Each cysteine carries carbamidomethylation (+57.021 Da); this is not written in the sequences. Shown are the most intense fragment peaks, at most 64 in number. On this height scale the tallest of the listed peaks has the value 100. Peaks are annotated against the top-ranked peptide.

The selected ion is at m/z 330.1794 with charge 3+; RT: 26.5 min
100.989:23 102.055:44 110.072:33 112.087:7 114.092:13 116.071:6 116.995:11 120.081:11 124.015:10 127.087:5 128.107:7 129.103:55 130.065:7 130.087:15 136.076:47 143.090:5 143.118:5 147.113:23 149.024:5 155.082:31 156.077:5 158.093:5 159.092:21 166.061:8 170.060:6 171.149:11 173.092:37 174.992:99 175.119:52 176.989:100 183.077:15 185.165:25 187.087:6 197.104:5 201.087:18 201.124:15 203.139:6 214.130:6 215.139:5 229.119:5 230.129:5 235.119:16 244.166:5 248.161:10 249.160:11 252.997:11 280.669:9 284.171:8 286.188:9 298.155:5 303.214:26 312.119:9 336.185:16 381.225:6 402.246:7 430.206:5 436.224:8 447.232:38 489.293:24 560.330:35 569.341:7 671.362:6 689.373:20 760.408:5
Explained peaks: 175.12 is y1+; 102.06 is E immonium; 560.33 is y4+; 303.21 is y2+; 489.29 is y3+; 159.09 is W immonium; 689.37 is y5+; 336.19 is y5-H2O++; 201.12 is a2+; 280.67 is y4++; 286.19 is y2-NH3+; 436.22 is y7-H2O++; 112.09 is R-NH3 immonium; 671.36 is y5-H2O+; 158.09 is y1-NH3+; 760.41 is y6+; 229.12 is b2+
Sequences that fit: {"VEAEAWKR": "99%"}
Modified residues: none
Calculated monoisotopic mass: 987.5138 Da
Precursor error: +2.6 ppm
Explained intensity: 28%
Bonds covered: 6 of 7
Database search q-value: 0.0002
Residues whose order the peaks leave open: V1-E2

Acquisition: Sample from Equus caballus. Recorded for this sample: material: synovial fluid; extract: ProteoMiner depleted. Proteolytic enzyme: trypsin. These spectra were measured on Q Exactive.